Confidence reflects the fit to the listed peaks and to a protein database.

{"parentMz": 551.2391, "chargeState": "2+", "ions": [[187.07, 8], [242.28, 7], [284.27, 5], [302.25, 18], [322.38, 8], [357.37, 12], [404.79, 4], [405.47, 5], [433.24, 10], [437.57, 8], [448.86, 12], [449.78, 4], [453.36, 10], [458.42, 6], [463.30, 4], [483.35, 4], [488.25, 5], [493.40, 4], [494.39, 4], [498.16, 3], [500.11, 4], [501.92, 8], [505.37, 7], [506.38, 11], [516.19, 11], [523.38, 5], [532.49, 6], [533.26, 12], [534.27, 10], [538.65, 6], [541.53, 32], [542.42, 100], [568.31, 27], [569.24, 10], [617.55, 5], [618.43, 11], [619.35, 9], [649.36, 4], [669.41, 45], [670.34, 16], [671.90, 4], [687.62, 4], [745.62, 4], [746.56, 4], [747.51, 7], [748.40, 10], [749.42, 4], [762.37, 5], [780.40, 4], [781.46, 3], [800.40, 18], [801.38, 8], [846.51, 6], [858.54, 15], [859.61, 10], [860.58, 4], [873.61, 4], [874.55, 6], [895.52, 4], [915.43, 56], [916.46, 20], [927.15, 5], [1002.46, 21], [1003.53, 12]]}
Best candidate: VSDMTDMFR (prob. 0.99)
Modified residues: none; Formula: C45H72N12O16S2; Theoretical neutral mass: 1100.4631 Da; Share of listed intensity explained: 60%; Backbone bonds with an ion: 7 of 8; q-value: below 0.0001; Measured neutral mass: 1100.464 Da; Residues whose order the peaks leave open: F8-R9
Marked peaks: 187.07 -> b2, 284.27 -> b3-H2O, 302.25 -> b3, 322.38 -> y2, 433.24 -> b4, 453.36 -> y3, 458.42 -> y7²⁺, 501.92 -> y8²⁺, 516.19 -> b5-H2O, 542.42 -> p-H2O²⁺, 568.31 -> y4, 569.24 -> y4 isotope, 649.36 -> b6, 669.41 -> y5, 670.34 -> y5 isotope, 762.37 -> b7-H2O, 780.40 -> b7, 800.40 -> y6, 801.38 -> y6 isotope, 915.43 -> y7, 916.46 -> y7 isotope, 1002.46 -> y8, 1003.53 -> y8 isotope

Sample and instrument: Organisms in this study: Bathymodiolus thermophilus and Bathymodiolus azoricus. Conditions of this sample: material: gill tissue. Digestion protease: trypsin. Expect fragment mass errors of up to 0.5 m/z.